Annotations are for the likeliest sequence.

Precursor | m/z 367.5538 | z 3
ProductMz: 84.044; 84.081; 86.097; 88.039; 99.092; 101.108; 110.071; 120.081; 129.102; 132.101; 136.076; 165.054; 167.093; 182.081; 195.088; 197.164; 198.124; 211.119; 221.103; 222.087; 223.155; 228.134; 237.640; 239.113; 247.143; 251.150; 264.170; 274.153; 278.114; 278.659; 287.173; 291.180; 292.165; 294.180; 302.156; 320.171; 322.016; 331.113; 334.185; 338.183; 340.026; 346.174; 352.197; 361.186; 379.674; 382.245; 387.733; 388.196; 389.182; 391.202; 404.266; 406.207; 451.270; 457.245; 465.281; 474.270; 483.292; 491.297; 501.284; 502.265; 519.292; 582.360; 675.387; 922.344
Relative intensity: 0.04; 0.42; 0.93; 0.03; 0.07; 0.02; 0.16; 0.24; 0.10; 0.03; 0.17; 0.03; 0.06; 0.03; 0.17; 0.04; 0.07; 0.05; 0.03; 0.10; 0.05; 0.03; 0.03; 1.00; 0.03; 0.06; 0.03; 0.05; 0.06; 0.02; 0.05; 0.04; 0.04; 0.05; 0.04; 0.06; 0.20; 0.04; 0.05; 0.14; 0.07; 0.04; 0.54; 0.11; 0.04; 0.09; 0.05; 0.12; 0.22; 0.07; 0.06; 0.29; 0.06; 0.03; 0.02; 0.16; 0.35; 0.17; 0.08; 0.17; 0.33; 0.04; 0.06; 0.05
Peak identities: 132.101 -> y1 +L | 382.245 -> y3 +HI | 483.292 -> y4 +T | 582.360 -> y5 +V | 292.165 -> b2 +KY | 406.207 -> b3 +N | 519.292 -> b4 +L | 465.281 -> y4-18 | 274.153 -> b2-18 | 388.196 -> b3-18 | 389.182 -> b3-17 | 501.284 -> b4-18 | 502.265 -> b4-17 | 101.108 -> a1 | 264.170 -> a2 | 491.297 -> a4 | 320.171 -> internal VTH-18 | 334.185 -> internal THI-18 | 338.183 -> internal VTH | 352.197 -> internal THI | 84.081 -> imm(K-17) | 86.097 -> imm(L/I) | 110.071 -> imm(H) | 136.076 -> imm(Y)
Ranked matches: {"KYNLVTHIL": 0.99}
PTMs: none | Theoretical neutral mass: 1099.6390 Da | Intensity explained: 56% | Backbone bonds with an ion: 6 of 8 | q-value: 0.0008 | Stretches of unproven order: K1-Y2, H7-I8

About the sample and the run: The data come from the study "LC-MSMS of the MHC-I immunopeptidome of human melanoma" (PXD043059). This one is from Homo sapiens. Conditions of this sample: extract: MHC class I immunoprecipitated peptides. Digestion enzyme: none used. The spectra were recorded on orbitrap.